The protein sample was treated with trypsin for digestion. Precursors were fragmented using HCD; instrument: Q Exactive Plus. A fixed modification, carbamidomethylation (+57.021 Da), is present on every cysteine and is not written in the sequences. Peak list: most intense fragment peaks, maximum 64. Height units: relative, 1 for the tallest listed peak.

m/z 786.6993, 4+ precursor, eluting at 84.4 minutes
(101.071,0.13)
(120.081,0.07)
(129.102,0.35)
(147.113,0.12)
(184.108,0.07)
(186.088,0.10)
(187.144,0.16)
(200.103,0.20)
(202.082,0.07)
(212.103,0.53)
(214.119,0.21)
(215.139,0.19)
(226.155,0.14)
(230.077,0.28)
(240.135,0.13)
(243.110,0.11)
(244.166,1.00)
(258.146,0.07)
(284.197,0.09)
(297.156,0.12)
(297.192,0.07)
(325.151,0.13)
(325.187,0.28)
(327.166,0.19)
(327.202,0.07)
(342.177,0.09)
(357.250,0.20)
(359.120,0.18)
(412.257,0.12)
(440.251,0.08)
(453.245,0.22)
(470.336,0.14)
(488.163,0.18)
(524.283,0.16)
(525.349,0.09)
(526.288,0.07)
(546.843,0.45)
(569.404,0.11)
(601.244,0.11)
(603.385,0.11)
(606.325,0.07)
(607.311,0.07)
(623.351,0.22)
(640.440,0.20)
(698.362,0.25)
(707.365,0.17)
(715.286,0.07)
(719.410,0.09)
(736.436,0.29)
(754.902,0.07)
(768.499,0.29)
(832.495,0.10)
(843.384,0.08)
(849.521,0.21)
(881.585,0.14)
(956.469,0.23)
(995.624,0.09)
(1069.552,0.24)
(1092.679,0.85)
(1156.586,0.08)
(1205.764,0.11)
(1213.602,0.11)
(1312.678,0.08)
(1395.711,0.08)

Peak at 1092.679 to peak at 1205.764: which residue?
The gap comes to 113.085. The residue that fits is leucine or isoleucine (L/I), residue mass 113.084.

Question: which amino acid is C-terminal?
K, that is, lysine.

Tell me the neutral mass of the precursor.
The m/z less the proton mass (1.00728), all multiplied by 4, is 3142.768 Da.

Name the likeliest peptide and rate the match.
- NDEELNKLLSGVTIAQGGVLPNIQAVLLPK 99%

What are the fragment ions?
Imm-Q at 101.071, y1-H2O at 129.102, y1 at 147.113, internal-PN-CO at 184.108, internal-QG at 186.088, internal-TI-CO at 187.144, internal-AQ at 200.103, a2 at 202.082, internal-PN at 212.103, internal-GGV at 214.119, internal-TI at 215.139, y2-H2O at 226.155, b2 at 230.077, internal-LSG-H2O at 240.135, internal-QGG at 243.110, y2 at 244.166, internal-LSG at 258.146, internal-AVL at 284.197, internal-LPN at 325.187, internal-GGVL at 327.202, internal-QGGV at 342.177, y3 at 357.250, b3 at 359.120, internal-IQAV at 412.257, internal-PNIQ at 453.245, y4 at 470.336, b4 at 488.163, internal-PNIQA at 524.283, y10^2+ at 546.843, y5 at 569.404, b5 at 601.244, y11^2+ at 603.385, b11^2+ at 607.311, internal-PNIQAV at 623.351, y6 at 640.440, b13-H2O^2+ at 698.362, b13^2+ at 707.365, b6 at 715.286, b14-H2O^2+ at 754.902, y7 at 768.499, b7 at 843.384, y8 at 881.585, b8 at 956.469, y9 at 995.624, b9 at 1069.552, y10 at 1092.679, b10 at 1156.586, y11 at 1205.764, b11 at 1213.602, b12 at 1312.678, b13-H2O at 1395.711

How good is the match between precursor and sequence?
m/z (calc) = 786.6973; error = +2.5 ppm.

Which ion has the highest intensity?
At m/z 244.166 the ion is y2, which denotes the last 2 residues (PK), charge 1+.